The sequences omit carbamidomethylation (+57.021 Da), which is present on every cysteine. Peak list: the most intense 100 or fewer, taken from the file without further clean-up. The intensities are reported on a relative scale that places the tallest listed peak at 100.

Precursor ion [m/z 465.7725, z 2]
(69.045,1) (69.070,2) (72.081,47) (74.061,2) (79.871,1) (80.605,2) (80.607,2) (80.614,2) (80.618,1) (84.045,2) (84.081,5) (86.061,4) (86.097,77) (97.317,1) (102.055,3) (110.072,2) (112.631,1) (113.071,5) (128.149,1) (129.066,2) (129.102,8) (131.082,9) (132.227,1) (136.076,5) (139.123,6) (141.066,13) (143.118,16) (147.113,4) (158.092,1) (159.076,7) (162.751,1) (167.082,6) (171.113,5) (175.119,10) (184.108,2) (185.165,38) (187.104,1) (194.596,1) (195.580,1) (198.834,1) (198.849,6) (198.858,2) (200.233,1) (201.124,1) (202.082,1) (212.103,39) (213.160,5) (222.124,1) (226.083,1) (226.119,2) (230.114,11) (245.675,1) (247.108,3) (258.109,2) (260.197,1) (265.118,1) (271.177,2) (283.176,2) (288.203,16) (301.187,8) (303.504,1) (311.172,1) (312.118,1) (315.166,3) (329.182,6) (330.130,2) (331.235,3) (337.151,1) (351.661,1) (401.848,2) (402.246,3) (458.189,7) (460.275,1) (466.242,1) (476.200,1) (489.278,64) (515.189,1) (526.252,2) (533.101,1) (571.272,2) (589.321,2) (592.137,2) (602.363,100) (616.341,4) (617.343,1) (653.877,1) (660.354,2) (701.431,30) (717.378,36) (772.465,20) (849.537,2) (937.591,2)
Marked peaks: 175.119 (y1) | 288.203 (y2) | 402.246 (y3) | 489.278 (y4) | 602.363 (y5) | 701.431 (y6) | 772.465 (y7) | 159.076 (b2) | 230.114 (b3) | 329.182 (b4) | 158.092 (y1-NH3) | 271.177 (y2-NH3) | 141.066 (b2-H2O) | 212.103 (b3-H2O) | 311.172 (b4-H2O) | 131.082 (a2) | 301.187 (a4) | 143.118 (int(AV-CO)) | 171.113 (int(AV)) | 185.165 (int(VI-CO)) | 201.124 (int(IS)) | 202.082 (int(SN)) | 213.160 (int(VI)) | 315.166 (int(ISN)) | 72.081 (imm(V)) | 74.061 (imm(T)) | 86.097 (imm(L/I))
Rank 1: GTAVISNLR [confident]
Modifications: none
Chemical formula: C39H71N13O13
Calculated monoisotopic mass: 929.5294 Da
Share of listed intensity explained: 75%
Bond coverage: 7 of 8
Organism: Schistosoma mansoni

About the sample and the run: The sample derives from Schistosoma mansoni. Conditions of this sample: material: esophageal fragment; time: adult, 45 days after mouse infection. The proteins underwent trypsin digestion.